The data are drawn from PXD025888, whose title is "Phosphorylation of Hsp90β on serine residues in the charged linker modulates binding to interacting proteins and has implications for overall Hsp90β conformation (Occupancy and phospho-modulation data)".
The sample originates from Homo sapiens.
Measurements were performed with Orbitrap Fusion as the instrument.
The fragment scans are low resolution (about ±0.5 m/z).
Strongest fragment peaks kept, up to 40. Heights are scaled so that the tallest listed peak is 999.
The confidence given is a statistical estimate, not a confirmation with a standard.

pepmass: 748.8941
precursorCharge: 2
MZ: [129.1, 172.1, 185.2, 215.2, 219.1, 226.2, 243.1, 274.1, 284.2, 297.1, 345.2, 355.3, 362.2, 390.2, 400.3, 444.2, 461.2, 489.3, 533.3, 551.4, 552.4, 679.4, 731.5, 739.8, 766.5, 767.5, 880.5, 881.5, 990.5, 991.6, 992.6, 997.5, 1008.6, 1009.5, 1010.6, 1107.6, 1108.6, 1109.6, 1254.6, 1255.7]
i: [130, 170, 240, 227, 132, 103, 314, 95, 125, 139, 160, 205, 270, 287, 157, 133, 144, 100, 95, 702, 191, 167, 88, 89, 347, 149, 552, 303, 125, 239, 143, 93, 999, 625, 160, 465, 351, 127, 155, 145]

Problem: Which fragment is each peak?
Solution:
y1	185.2
y2	284.2
y3	355.3
y5	551.4
y6	679.4
y7	766.5
y8	880.5
y9	1008.6
y10	1107.6
y11	1254.6
b3	172.1
b4	243.1
b5	390.2
b6	489.3
b8	731.5
y5-H2O	533.3
y9-H2O	990.5
y9-NH3	991.6
a4	215.2
a5	362.2
a6	461.2
prec-H2O(2+)	739.8
y5 isotope	552.4
y7 isotope	767.5
y8 isotope	881.5
y9-NH3 isotope	992.6
y9 isotope	1009.5
y10 isotope	1108.6
y11 isotope	1255.7

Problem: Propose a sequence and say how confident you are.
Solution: GGGAFVQNSQPVAVR(+10.01)
Confidence in the match: 0.99

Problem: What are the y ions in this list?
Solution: y1, y2, y3, y5, y6, y7, y8, y9, y10 and y11.

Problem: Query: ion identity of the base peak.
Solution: The ion at m/z 1008.6 is y9, corresponding to the last 9 residues (QNSQPVAVR), charge 1+.

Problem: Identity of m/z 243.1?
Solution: The annotation at m/z 243.1 is b4, which stands for the first 4 residues (GGGA), charge 1+.